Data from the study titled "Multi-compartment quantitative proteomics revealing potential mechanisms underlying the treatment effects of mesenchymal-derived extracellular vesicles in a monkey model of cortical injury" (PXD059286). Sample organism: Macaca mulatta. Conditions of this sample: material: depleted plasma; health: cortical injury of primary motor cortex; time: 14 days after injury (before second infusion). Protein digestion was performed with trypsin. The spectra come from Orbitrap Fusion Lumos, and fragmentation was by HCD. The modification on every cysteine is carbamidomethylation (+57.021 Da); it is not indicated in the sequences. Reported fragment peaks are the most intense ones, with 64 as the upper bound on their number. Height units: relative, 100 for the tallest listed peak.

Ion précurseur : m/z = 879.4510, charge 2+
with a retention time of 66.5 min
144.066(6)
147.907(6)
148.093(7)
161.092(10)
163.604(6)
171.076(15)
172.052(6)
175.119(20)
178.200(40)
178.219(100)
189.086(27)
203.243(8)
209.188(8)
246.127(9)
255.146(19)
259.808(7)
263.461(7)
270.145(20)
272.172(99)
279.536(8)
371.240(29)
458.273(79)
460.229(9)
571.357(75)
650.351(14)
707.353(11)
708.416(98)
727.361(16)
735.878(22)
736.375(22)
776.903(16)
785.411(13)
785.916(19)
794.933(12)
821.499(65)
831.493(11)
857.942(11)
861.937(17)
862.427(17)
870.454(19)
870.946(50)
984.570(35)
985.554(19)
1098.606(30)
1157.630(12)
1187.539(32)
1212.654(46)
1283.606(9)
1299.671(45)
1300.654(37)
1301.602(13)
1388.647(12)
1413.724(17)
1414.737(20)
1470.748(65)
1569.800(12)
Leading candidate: STVGNSNNYLHLSVPR - 0.99
Modifications: none
Molecular formula: C75H120N24O25
Calculated mass: 1756.8856 Da
Observed mass: 1756.887 Da
Termini: one end was not made by the enzyme
Order not fixed by the main ion series: S1-T2
Annotated peaks: 175.119 (y1); 272.172 (y2); 371.240 (y3); 458.273 (y4); 571.357 (y5); 708.416 (y6); 821.499 (y7); 984.570 (y8); 1098.606 (y9); 1212.654 (y10); 1299.671 (y11); 650.351 (y11++); 1413.724 (y12); 1470.748 (y13); 735.878 (y13++); 1569.800 (y14); 785.411 (y14++); 189.086 (b2); 1187.539 (b11); 255.146 (y2-NH3); 727.361 (y13-NH3++); 776.903 (y14-NH3++); 171.076 (b2-H2O); 270.145 (b3-H2O); 1283.606 (b12-NH3); 161.092 (a2); 870.454 (prec-H2O++); 870.946 (prec-NH3++); 736.375 (y13++ iso1); 785.916 (y14++ iso1); 1414.737 (y12 iso1)